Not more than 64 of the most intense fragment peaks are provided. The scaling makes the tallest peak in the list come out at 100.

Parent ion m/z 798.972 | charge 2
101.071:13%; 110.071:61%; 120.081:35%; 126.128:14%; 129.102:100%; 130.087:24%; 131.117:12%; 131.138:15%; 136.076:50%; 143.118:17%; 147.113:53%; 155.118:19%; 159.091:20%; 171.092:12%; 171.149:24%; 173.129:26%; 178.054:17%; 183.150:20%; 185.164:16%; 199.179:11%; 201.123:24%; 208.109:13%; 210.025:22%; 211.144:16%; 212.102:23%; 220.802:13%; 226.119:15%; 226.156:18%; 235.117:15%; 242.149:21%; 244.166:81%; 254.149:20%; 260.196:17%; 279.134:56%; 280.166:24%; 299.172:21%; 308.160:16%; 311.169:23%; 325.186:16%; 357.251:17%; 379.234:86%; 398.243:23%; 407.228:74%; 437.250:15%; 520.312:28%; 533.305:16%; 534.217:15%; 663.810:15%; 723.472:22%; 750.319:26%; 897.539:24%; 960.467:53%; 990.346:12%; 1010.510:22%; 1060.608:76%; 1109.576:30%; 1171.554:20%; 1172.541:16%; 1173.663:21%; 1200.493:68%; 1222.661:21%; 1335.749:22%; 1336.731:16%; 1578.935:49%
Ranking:
#1 QPVVIYSSPGVILPK | 99%
Molecular formula: C76H125N17O20
Backbone bonds with an ion: 8 of 14
Protein: Carnitine O-acetyltransferase (Crat, P47934)
Taxon: Mus musculus
Precursor neutral mass: 1595.929 Da
Peak labels:
101.071:13% (a(1)+); 110.071:61% (unassigned); 120.081:35% (unassigned); 126.128:14% (unassigned); 129.102:100% (y(1)-H2O+); 130.087:24% (y(1)-NH3+); 131.117:12% (unassigned); 131.138:15% (unassigned); 136.076:50% (immonium Y); 143.118:17% (unassigned); 147.113:53% (y(1)+); 155.118:19% (unassigned); 159.091:20% (unassigned); 171.092:12% (unassigned); 171.149:24% (unassigned); 173.129:26% (unassigned); 178.054:17% (unassigned); 183.150:20% (unassigned); 185.164:16% (unassigned); 199.179:11% (unassigned); 201.123:24% (unassigned); 208.109:13% (b(2)-H2O+); 210.025:22% (unassigned); 211.144:16% (unassigned); 212.102:23% (unassigned); 220.802:13% (unassigned); 226.119:15% (b(2)+); 226.156:18% (y(2)-H2O+); 235.117:15% (unassigned); 242.149:21% (unassigned); 244.166:81% (y(2)+); 254.149:20% (internal PGV); 260.196:17% (unassigned); 279.134:56% (unassigned); 280.166:24% (unassigned); 299.172:21% (unassigned); 308.160:16% (b(3)-NH3+); 311.169:23% (unassigned); 325.186:16% (b(3)+); 357.251:17% (y(3)+); 379.234:86% (unassigned); 398.243:23% (unassigned); 407.228:74% (b(4)-NH3+); 437.250:15% (unassigned); 520.312:28% (b(5)-NH3+); 533.305:16% (unassigned); 534.217:15% (unassigned); 663.810:15% (unassigned); 723.472:22% (y(7)+); 750.319:26% (unassigned); 897.539:24% (y(9)+); 960.467:53% (unassigned); 990.346:12% (unassigned); 1010.510:22% (unassigned); 1060.608:76% (y(10)+); 1109.576:30% (unassigned); 1171.554:20% (unassigned); 1172.541:16% (unassigned); 1173.663:21% (unassigned); 1200.493:68% (unassigned); 1222.661:21% (unassigned); 1335.749:22% (b(13)-H2O+); 1336.731:16% (unassigned); 1578.935:49% (unassigned)

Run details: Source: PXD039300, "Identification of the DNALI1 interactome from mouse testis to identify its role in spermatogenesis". The sample was sourced from Mus musculus. Sample conditions: material: testis; genotype: Dnali1 knockout; treatment: anti-DNALI1 immunoprecipitation; extract: anti-DNALI1 immunoprecipitate; method: Orbitrap Fusion HCD DDA. Proteins were digested with trypsin. The software merged each recognised isotope cluster into one peak at charge 1.